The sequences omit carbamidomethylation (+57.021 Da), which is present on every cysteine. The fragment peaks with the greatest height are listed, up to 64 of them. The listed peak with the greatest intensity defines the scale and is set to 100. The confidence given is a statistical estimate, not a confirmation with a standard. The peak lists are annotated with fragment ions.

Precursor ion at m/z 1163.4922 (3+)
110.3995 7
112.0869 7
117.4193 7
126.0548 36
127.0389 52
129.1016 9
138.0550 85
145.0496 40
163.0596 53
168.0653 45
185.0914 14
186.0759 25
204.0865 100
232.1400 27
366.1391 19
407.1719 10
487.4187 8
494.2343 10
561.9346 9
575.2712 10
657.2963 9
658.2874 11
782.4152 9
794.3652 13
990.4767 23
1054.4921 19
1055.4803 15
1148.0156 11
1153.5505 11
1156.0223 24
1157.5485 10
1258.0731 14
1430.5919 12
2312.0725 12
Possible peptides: no reliable match
Measured neutral mass: 3487.455 Da

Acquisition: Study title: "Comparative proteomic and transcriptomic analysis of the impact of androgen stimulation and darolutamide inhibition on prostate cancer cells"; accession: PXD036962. The sample was sourced from Homo sapiens. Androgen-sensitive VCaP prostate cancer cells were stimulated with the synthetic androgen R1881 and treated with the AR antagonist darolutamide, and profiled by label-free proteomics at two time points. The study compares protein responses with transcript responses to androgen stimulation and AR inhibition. VCaP cells lysed in 5% SDS, trypsin digestion (S-trap), high-pH reverse phase fractionation into 6 fractions, 2 h nanoLC-MS/MS on Q Exactive Plus, label-free quantification with MaxQuant. Proteins were subjected to digestion with trypsin. Acquisition: HCD on Q Exactive Plus.